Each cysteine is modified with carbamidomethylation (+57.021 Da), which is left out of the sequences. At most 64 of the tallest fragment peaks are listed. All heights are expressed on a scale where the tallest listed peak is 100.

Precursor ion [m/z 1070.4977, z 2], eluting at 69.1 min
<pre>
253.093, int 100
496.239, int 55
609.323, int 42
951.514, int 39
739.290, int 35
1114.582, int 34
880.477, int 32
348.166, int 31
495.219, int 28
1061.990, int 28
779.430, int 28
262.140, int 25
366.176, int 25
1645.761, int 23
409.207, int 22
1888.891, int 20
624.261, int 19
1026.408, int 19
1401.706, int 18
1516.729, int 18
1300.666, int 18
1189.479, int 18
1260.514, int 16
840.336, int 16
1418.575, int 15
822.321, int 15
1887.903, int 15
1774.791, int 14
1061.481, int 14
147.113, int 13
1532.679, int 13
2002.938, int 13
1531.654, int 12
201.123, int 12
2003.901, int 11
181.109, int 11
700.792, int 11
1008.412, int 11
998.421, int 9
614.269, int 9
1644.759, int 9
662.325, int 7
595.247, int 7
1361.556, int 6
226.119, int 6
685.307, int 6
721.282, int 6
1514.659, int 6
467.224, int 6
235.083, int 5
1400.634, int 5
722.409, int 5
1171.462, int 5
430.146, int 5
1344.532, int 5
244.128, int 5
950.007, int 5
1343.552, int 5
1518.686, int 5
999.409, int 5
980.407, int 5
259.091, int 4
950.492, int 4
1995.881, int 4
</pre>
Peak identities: y1 at 147.11; y2 at 262.14; y3 at 409.21; y4 at 496.24; y5 at 609.32; y6 at 722.41; y7 at 779.43; y8 at 880.48; y9 at 951.51; y10 at 1114.58; y11 at 1300.67; y12 at 1401.71; y13 at 1516.73; y14 at 1645.76; y16 at 1887.90; y17 at 2002.94; b2 at 253.09; b3 at 366.18; b4 at 495.22; b5 at 624.26; b6 at 739.29; b7 at 840.34; b8 at 1026.41; b9 at 1189.48; b9++ at 595.25; b10 at 1260.51; b11 at 1361.56; b12 at 1418.58; b13 at 1531.65; b14 at 1644.76; y2-H2O at 244.13; b2-H2O at 235.08; b3-H2O at 348.17; b6-H2O at 721.28; b7-H2O at 822.32; b8-H2O at 1008.41; b9-H2O at 1171.46; b11-H2O at 1343.55; b12-H2O++ at 700.79; a4 at 467.22; a8 at 998.42; precursor-H2O++ at 1061.48; precursor-NH3++ at 1061.99; LS internal at 201.12; EE internal at 259.09; y16 13C at 1888.89
Sequence: HDLEEDTWYATGILSFDK
Posterior probability: 99%
Modified residues: none
Monoisotopic mass: 2138.9797 Da
Precursor error: +0.6 ppm
Intensity explained: 88%
Cleavages seen: 17 of 17
Protein: Haptoglobin (HP, P00738)
Residues: 362-379
Taxon: Homo sapiens
Precursor neutral mass: 2138.981 Da
Order not fixed by the main ion series: none

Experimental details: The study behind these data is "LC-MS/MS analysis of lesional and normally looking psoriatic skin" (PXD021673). Sample from Homo sapiens. Sample details: material: healthy skin; clinical group: healthy volunteer. Digestion enzyme: trypsin. Which instrument and fragmentation? Q Exactive and HCD.